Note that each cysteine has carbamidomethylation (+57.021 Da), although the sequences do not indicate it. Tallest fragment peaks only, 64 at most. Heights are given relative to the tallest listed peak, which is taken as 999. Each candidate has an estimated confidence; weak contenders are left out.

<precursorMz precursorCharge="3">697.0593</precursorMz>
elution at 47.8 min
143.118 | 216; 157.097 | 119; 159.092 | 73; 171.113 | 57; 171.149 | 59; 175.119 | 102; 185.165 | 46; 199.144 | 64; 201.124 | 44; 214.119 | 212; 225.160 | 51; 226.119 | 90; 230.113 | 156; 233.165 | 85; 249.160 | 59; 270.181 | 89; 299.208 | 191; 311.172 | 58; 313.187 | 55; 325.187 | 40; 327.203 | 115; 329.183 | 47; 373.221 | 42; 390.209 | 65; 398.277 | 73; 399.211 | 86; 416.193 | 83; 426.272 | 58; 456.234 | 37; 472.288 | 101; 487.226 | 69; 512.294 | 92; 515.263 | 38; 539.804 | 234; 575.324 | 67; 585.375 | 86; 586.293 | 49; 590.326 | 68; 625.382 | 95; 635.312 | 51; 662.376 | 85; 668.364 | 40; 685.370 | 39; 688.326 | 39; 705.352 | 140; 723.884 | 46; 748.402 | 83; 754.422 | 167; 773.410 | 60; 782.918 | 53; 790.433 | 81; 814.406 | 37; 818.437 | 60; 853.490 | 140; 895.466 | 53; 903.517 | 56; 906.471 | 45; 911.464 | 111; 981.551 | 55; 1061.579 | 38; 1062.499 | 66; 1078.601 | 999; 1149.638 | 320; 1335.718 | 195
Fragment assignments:
| m/z | ion |
|---|---|
| 175.119 | y1 |
| 399.211 | y3 |
| 512.294 | y4 |
| 625.382 | y5 |
| 754.422 | y6 |
| 853.490 | y7 |
| 981.551 | y8 |
| 1078.601 | y9 |
| 539.804 | y9++ |
| 1149.638 | y10 |
| 575.324 | y10++ |
| 668.364 | y11++ |
| 782.918 | y13++ |
| 157.097 | b2 |
| 214.119 | b3 |
| 327.203 | b4 |
| 426.272 | b5 |
| 1061.579 | y9-NH3 |
| 723.884 | y12-NH3++ |
| 299.208 | a4 |
| 398.277 | a5 |
| 143.118 | int. GI-CO |
| 171.113 | int. GI |
| 171.149 | int. VV-CO |
| 199.144 | int. VV |
| 201.124 | int. VT |
| 226.119 | int. PQ |
| 230.113 | int. TQ |
| 270.181 | int. VGI |
| 311.172 | int. VTQ-H2O |
| 325.187 | int. PQV |
| 329.183 | int. VTQ |
| 416.193 | int. TQW |
| 515.263 | int. VTQW |
| 159.092 | imm W |
Matches:
1. GVGIVVTQWAPQVEILSHR - 50%
2. GVGLVVTQWAPQVEILSHR - 50%
Measured neutral mass: 2088.156 Da

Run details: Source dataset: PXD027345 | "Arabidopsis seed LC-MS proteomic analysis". Organism(s): Arabidopsis thaliana. Sample details: strain: Columbia-0; material: germinating seeds; genotype: wild type; extract: total protein, chloroform/methanol precipitation, tryptic digest. Digestion of the proteins employed trypsin. Spectra from Q Exactive HF, fragmentation method HCD.